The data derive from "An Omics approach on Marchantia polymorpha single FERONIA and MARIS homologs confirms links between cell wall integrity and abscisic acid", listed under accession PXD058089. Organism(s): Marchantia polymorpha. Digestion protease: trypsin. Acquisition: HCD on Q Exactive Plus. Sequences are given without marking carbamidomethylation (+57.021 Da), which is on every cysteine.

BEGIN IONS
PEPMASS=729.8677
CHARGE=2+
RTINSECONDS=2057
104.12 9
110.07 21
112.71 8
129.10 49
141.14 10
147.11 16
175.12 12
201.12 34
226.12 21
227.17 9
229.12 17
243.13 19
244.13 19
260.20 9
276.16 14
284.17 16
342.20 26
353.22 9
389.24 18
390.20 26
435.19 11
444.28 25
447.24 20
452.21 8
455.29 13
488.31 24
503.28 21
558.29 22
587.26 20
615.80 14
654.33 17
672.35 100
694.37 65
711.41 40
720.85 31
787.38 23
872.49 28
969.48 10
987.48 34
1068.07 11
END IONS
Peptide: DLDKDTVPQYHK
Estimated confidence: near certain
PTMs: none
Theoretical neutral mass: 1457.7151 Da
Error: +4.0 ppm
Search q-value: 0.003
Measured neutral mass: 1457.721 Da
Residues whose order the peaks leave open: D1-L2, T6-V7, P8-Q9
Peaks accounted for: 110.07 is imm. H; 129.10 is y1-H2O; 147.11 is y1; 201.12 is a2; 226.12 is internal-PQ; 229.12 is b2; 244.13 is internal-DK; 284.17 is y2; 447.24 is y3; 558.29 is y9^2; 587.26 is b5; 615.80 is y10^2; 672.35 is y5; 720.85 is parent-H2O^2; 787.38 is b7; 969.48 is y8-H2O; 987.48 is y8